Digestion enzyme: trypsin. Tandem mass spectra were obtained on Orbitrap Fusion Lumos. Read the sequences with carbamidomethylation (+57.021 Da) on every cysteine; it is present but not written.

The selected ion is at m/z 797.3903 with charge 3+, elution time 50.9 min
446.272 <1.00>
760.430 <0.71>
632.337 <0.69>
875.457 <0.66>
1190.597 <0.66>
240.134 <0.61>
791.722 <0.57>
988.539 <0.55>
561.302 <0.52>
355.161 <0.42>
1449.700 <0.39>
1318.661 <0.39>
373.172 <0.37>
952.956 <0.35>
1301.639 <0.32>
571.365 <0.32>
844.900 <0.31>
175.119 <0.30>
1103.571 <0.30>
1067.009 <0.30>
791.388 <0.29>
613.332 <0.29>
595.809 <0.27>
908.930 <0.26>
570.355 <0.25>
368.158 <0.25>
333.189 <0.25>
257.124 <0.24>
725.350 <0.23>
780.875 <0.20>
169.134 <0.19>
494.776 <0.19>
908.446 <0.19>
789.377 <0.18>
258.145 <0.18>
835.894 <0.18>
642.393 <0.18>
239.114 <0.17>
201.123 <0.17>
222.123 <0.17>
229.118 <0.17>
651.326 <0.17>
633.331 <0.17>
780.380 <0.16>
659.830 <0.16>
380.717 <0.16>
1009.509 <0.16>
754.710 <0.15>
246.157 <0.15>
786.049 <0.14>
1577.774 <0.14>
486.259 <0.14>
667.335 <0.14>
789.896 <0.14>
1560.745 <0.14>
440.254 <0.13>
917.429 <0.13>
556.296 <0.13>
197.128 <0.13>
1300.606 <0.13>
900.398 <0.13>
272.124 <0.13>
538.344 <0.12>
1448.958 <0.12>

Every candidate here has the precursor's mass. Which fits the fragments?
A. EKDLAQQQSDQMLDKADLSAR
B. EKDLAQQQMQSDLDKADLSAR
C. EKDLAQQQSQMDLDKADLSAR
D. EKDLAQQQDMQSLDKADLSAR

B. A count of matched b and y ions gives 22 for A, 27 for B, 23 for C and 22 for D.

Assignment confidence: high
Peaks accounted for: y1+ 175.119 | internal LS 201.123 | internal DL 229.118 | b2-H2O+ 240.134 | y2+ 246.157 | internal QQ 257.124 | b2+ 258.145 | y3+ 333.189 | b3-H2O+ 355.161 | b3+ 373.172 | y7++ 380.717 | y4+ 446.272 | b4+ 486.259 | y9++ 494.776 | y5+ 561.302 | y11++ 595.809 | y6+ 632.337 | y12-NH3++ 651.326 | y12++ 659.830 | b6-H2O+ 667.335 | y13++ 725.350 | y7+ 760.430 | y14-H2O++ 780.380 | y14-NH3++ 780.875 | y14++ 789.377 | prec-H2O+++ 791.388 | prec-NH3+++ 791.722 | y15-NH3++ 844.900 | y8+ 875.457 | y16-H2O++ 908.446 | y16-NH3++ 908.930 | y16++ 917.429 | y17++ 952.956 | y9+ 988.539 | y18++ 1009.509 | y19++ 1067.009 | y10+ 1103.571 | y11+ 1190.597 | y12-NH3+ 1301.639 | y12+ 1318.661 | y13+ 1449.700 | y14-NH3+ 1560.745 | y14+ 1577.774